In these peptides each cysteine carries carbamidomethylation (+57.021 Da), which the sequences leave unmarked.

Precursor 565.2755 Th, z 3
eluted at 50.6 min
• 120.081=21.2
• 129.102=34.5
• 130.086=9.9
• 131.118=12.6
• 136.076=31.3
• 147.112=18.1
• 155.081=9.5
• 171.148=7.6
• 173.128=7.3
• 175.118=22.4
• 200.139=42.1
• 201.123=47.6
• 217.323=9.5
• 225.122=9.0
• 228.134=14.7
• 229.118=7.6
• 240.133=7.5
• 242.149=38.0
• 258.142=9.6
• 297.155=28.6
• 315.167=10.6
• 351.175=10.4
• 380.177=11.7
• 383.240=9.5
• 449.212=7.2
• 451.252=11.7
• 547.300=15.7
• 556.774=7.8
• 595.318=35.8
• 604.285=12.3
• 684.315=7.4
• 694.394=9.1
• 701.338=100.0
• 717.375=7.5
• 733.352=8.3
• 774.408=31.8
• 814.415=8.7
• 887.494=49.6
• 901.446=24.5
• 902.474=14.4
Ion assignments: 147.112 is y1 +K; 383.240 is y3 +HV; 595.318 is y5 +PD; 694.394 is y6 +V; 733.352 is y13^2; 229.118 is b2 +DI; 684.315 is b6; 129.102 is y1-H2O; 130.086 is y1-NH3; 201.123 is a2; 258.142 is a3; 449.212 is internal VPDH; 120.081 is F immonium
Candidate peptides: {"DIGNHFGCVVPDHVK": "90%"}
PTMs: only the fixed ones
Chemical formula: C74H112N22O22S
Calculated mass: 1692.8042 Da
Mass error: +0.3 ppm
Matched intensity: 29%
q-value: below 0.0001
Protein: NACHT, LRR and PYD domains-containing protein 6 (Nlrp6, Q91WS2)
Species: Mus musculus
Observed mass: 1692.805 Da

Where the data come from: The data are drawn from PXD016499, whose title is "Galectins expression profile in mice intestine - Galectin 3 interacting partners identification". Species: Mus musculus. Peptides were produced with trypsin as the protease. How were the ions fragmented? By HCD.